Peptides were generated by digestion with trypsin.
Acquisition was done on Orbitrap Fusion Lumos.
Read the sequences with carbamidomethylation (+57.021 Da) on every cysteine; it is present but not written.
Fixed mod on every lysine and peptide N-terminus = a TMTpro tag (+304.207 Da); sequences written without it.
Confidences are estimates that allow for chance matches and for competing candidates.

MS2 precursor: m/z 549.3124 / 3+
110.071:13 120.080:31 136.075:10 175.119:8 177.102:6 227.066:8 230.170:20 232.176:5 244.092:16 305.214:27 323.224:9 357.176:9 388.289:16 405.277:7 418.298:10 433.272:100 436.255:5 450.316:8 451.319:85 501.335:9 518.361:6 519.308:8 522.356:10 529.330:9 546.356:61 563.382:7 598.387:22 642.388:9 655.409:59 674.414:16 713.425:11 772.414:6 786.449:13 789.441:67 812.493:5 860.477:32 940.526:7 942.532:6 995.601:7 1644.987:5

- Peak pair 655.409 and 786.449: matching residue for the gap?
  Gap: 131.040 | Match: methionine (M) | Residue mass: 131.040

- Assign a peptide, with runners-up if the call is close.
  1. QIQDAMGFK	near certain, 99%

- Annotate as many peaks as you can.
  120.080 = imm. F, 244.092 = QD internal, 305.214 = intact tag, 357.176 = IQD internal, 405.277 = a(1), 433.272 = b(1), 451.319 = y(1), 518.361 = a(2), 529.330 = b(2)-NH3, 546.356 = b(2), 598.387 = y(2), 655.409 = y(3), 674.414 = b(3), 772.414 = b(4)-NH3, 786.449 = y(4), 789.441 = b(4), 860.477 = b(5)

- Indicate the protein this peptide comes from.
  Plasminogen activator inhibitor 1 (Serpine1, P22777), residues 80 to 88.